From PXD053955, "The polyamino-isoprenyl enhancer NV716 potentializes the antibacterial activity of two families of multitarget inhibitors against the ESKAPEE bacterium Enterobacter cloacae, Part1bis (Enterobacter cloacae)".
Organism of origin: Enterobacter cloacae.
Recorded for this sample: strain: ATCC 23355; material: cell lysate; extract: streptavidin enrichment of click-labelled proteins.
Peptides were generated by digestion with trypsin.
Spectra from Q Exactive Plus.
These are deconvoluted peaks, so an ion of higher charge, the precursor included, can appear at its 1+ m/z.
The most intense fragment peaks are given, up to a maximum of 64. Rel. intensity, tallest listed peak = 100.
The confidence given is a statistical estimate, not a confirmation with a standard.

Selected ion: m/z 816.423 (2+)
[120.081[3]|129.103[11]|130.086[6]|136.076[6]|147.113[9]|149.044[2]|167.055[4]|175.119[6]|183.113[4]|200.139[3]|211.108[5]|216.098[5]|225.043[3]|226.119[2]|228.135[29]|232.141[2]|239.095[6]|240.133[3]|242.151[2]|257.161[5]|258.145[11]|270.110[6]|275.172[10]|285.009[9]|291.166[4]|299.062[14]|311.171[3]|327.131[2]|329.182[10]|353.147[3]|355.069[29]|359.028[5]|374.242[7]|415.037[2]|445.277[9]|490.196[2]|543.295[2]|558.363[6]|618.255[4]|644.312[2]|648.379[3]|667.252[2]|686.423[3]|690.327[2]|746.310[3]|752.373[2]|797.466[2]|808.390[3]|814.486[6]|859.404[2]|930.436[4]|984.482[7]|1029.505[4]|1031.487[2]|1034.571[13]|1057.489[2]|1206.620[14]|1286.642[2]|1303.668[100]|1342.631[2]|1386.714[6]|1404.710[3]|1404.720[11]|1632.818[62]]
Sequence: LNTPD(cam)GYQQLAVQK (more likely than not)
Fragment ions:
1303.668: y11
228.135: b2
1206.620: y10
1034.571: y9
129.103: y1-H2O
258.145: y2-NH3
275.172: y2
329.182: b3
445.277: y4
147.113: y1
374.242: y3
136.076: imm Y
270.110: int(PD(cam))
1386.714: y12-H2O
558.363: y5
130.086: y1-NH3
814.486: y7
257.161: y2-H2O
211.108: b2-NH3
216.098: int(NT)
618.255: int(PD(cam)GYQ)
746.310: int(PD(cam)GYQQ)
200.139: a2
1404.710: y12
686.423: y6
311.171: b3-H2O
797.466: y7-NH3
327.131: int(PD(cam)G)
490.196: int(PD(cam)GY)
1286.642: y11-NH3
242.151: int(QL)